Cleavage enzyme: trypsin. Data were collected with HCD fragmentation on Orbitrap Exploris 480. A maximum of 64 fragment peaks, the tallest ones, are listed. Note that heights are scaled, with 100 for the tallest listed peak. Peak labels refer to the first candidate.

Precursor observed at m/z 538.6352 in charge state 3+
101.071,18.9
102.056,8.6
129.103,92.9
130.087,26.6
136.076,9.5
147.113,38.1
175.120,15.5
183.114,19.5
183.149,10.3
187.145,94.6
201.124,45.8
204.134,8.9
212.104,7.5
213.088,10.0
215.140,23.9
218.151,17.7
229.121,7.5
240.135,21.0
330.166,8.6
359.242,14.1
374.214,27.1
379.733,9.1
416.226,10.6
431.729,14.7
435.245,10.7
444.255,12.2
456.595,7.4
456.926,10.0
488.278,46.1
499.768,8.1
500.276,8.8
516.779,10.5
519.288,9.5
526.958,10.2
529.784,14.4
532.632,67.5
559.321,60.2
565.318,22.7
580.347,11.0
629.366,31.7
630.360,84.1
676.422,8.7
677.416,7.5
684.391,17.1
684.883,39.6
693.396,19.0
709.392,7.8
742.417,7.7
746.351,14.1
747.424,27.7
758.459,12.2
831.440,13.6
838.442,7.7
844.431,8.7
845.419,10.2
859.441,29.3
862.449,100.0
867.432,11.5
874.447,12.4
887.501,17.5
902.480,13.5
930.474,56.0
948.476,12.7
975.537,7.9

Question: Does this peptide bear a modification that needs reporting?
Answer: Negative.

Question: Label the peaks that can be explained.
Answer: {"630.360": "y6", "532.632": "parent-H2O+++", "559.321": "y5", "201.124": "a2", "684.883": "b12++", "629.366": "y11++", "565.318": "y10++", "693.396": "y12++", "101.071": "Q immonium", "887.501": "y8", "684.391": "y12-H2O++", "175.120": "y1", "359.242": "y3", "758.459": "y7", "444.255": "y8++", "580.347": "b5-H2O", "435.245": "y8-H2O++", "519.288": "b9-H2O++", "379.733": "y7++", "500.276": "int. KLEE", "102.056": "a1", "499.768": "y9-H2O++", "709.392": "b6-H2O", "838.442": "b7-H2O", "229.121": "b2"}

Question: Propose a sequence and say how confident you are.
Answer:
1. EVQKLEEKAAELAR (99%)
Looks chimeric with: TLDMRELAK (2+, m/z 538.79): y1 147.113, b2 215.140, y2 218.151, b3 330.166, b6 746.351, y6 747.424, b7 859.441, y7 862.449, b8 930.474, y8 975.537